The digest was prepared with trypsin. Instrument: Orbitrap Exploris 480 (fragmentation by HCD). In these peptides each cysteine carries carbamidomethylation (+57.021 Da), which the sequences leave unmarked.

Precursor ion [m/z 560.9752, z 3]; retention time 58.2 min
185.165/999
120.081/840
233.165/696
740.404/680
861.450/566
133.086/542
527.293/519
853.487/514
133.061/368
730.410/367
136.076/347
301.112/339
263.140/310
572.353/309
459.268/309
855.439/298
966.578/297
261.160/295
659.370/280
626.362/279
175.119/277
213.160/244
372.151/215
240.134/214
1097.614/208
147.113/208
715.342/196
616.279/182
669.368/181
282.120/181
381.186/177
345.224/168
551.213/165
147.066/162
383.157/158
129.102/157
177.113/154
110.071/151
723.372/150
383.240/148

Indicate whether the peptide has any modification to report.
Nope.

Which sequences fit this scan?
LVDQGAMLLNVSGHVK (confident)

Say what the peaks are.
147.113 y1, 383.240 y3, 527.293 y5, 626.362 y6, 740.404 y7, 853.487 y8, 966.578 y9, 1097.614 y10, 213.160 b2, 715.342 b7, 129.102 y1-H2O, 723.372 y7-NH3, 185.165 a2, 282.120 internal SGH, 301.112 internal DQG, 372.151 internal DQGA, 381.186 internal VSGH, 110.071 imm H

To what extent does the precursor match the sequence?
Expected m/z 560.9749; deviation +0.5 ppm.

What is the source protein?
Protein-glutamine gamma-glutamyltransferase K (TGM1, P22735), residues 659 to 674.

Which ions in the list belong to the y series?
y1, y3, y5, y6, y7, y8, y9 and y10.